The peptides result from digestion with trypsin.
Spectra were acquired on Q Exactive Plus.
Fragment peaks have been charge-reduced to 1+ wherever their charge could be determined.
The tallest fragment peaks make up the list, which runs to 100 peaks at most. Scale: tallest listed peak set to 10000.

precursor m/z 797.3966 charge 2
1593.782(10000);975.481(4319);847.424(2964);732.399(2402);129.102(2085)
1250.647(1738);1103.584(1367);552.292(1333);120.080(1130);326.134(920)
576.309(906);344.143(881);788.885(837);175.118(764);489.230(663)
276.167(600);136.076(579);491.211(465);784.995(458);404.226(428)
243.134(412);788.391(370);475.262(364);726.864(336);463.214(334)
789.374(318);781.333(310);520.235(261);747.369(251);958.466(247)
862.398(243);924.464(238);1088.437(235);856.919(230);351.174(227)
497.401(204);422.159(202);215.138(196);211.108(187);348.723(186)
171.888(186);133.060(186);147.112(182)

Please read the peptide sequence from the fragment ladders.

The precursor's neutral mass is 1592.779 Da, given m/z 797.3966 and charge 2+.

Start at 19.018 (water plus a proton) and follow the y series from the C-terminus:
y1 175.118: +156.100 = R
y2 276.167: +101.049 = T
y3 404.226: +128.059 = Q
y4 475.262: +71.036 = A
y5 576.309: +101.047 = T
y(n) 732.399: +156.090 = maybe R, or G + V; order not shown
y(n) 847.424: +115.025 = D
y(n) 975.481: +128.057 = Q
y(n) 1103.584: +128.103 = K
y(n) 1250.647: +147.063 = F
The whole peptide (MH+) lies 343.14 above the last y ion, matching a gap of unknown composition

b series from the N-terminal end, starting value H+ (1.007):
b(n) 344.143: +343.136 = a gap of unknown composition
b(n) 491.211: +147.068 = F
b(n) 747.369: +256.158 = maybe K + Q; order not shown
b(n) 862.398: +115.029 = D

From these steps alone: <gap 343.136>FKQD<gap 156.090>TAQTR.

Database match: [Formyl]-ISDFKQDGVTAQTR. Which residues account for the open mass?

[Formyl]-ISD weighs 343.138, for the gap of 343.136.
GV weighs 156.090, for the gap of 156.090.
Peptide mass: 1592.779 Da (calculated).

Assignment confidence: 85%
Peak annotations:
- imm(F), 120.080
- y_1, 175.118
- b_2-18, 211.108
- y_2, 276.167
- b_3-18, 326.134
- b_3, 344.143
- y_3, 404.226
- y_4, 475.262
- b_4, 491.211
- y_10(2+), 552.292
- y_5, 576.309
- y_13(2+), 726.864
- y_7, 732.399
- b_6, 747.369
- precursor-18(2+), 788.391
- precursor-17(2+), 788.885
- y_8, 847.424
- b_7, 862.398
- y_9-17, 958.466
- y_9, 975.481
- y_10, 1103.584
- y_11, 1250.647
- precursor, 1593.782